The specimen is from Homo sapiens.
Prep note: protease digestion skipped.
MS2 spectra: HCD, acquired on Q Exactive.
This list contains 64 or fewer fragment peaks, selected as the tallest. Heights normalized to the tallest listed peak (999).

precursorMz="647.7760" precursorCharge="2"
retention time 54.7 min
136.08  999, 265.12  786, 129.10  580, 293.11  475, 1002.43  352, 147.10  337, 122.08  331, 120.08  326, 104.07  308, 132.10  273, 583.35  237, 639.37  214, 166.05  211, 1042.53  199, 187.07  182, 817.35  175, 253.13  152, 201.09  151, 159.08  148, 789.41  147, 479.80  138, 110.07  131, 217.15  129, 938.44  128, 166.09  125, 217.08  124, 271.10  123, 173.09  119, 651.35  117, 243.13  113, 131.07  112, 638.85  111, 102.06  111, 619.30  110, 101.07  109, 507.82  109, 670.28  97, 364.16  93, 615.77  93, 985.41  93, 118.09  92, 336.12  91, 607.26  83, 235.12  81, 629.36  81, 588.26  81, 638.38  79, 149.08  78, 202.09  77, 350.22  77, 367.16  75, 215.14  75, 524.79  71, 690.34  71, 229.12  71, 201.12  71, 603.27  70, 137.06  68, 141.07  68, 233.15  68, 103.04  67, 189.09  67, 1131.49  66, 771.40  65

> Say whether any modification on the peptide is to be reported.
Yes. Modification(s): oxidation on M9.

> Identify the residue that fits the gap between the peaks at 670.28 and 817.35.
Taking the difference yields 147.07, in agreement with phenylalanine (F), residue mass 147.07.

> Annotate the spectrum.
166.09 = y1 | 670.28 = y5 | 817.35 = y6 | 1002.43 = y8 | 293.11 = b2 | 938.44 = y8-CH4SO | 985.41 = y8-NH3 | 265.12 = a2 | 101.07 = imm(Q) | 102.06 = imm(E) | 120.08 = imm(F) | 136.08 = imm(Y)

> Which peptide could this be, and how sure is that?
YEGQFKDNM(+15.99)F [almost certain, 99%]

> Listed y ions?
y1, y5, y6 and y8.

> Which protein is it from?
MORN repeat-containing protein 2 (MORN2, Q502X0), residues 15 to 24.